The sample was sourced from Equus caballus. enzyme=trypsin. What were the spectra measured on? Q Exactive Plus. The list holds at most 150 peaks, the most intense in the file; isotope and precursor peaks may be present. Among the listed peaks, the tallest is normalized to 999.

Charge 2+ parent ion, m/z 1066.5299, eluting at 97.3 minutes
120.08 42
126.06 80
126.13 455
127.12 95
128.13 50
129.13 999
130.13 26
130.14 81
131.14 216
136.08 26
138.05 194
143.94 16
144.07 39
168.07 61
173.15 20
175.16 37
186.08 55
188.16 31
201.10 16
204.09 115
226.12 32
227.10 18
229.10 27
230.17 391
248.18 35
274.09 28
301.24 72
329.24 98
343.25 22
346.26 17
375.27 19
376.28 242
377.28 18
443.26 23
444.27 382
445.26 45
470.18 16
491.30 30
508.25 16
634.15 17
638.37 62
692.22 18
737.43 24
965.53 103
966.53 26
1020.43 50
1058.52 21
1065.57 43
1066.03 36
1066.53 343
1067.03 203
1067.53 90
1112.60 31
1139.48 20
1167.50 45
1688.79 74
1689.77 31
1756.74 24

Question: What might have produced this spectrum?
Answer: [+229.1629]-VN[+0.9840]GEC[+57.0215]TEFPMVFDK[+229.1629] (0.99)

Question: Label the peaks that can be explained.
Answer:
| m/z | ion |
|---|---|
| 129.13 | tag reporter |
| 126.13 | tag reporter |
| 230.17 | whole tag |
| 444.27 | b2 |
| 1066.53 | precursor^2 |
| 376.28 | y1 |
| 131.14 | tag reporter |
| 1067.03 | precursor^2+i |
| 965.53 | y6 |
| 329.24 | b1 |
| 127.12 | tag reporter |
| 1067.53 | precursor^2+2i |
| 130.14 | tag reporter |
| 1688.79 | y12 |
| 301.24 | a1 |
| 638.37 | y3 |
| 1020.43 | b7 |
| 128.13 | tag reporter |
| 1167.50 | b8 |
| 445.26 | b2+i |
| 120.08 | immonium F |
| 1112.60 | y7 |
| 491.30 | y2 |
| 229.10 | int PM |
| 130.13 | tag reporter |
| 1756.74 | b13 |
| 737.43 | y4 |
| 377.28 | y1+i |
| 201.10 | int PM-CO |

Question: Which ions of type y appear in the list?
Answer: y1, y2, y3, y4, y6, y7 and y12.

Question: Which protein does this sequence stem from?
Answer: Major allergen Equ c 1 (Q95182), residues 79 to 92.

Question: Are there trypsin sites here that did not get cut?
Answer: No, none.